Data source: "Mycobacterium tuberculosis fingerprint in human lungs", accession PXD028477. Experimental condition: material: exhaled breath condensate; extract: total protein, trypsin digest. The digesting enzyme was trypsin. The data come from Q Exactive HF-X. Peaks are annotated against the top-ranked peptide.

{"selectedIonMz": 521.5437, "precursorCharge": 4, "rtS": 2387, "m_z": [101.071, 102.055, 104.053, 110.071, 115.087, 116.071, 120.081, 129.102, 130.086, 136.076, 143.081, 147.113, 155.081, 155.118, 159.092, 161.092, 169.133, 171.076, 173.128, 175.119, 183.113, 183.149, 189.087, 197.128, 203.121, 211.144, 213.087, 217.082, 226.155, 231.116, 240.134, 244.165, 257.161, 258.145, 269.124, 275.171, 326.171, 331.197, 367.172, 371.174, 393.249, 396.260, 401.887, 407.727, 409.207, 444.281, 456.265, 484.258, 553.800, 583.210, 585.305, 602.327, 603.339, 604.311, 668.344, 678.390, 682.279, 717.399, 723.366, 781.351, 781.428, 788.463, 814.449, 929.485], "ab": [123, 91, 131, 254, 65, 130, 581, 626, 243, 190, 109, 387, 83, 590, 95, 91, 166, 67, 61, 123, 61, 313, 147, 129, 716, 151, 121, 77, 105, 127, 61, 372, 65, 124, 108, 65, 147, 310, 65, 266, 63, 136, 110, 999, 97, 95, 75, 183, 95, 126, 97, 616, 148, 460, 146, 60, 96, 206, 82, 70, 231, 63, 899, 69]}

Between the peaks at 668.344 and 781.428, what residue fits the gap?
The interval measures 113.084 and matches leucine or isoleucine (L/I), residue mass 113.084.

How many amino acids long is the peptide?
A total of 18 residues.

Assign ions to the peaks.
* 147.113 = y1+
* 275.171 = y2+
* 603.339 = y5+
* 788.463 = y6+
* 553.800 = y9++
* 602.327 = y10++
* 401.887 = y10+++
* 814.449 = y14++
* 456.265 = b4+
* 668.344 = b6+
* 781.428 = b7+
* 129.102 = y1-H2O+
* 130.086 = y1-NH3+
* 257.161 = y2-H2O+
* 258.145 = y2-NH3+
* 269.124 = int. PGN
* 326.171 = int. PDL
* 409.207 = int. PVPD
* 101.071 = imm Q
* 104.053 = imm M
* 120.081 = imm F

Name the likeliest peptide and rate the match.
{"MKPVPDLVPGNFK(cam)SQLQK": "90%"}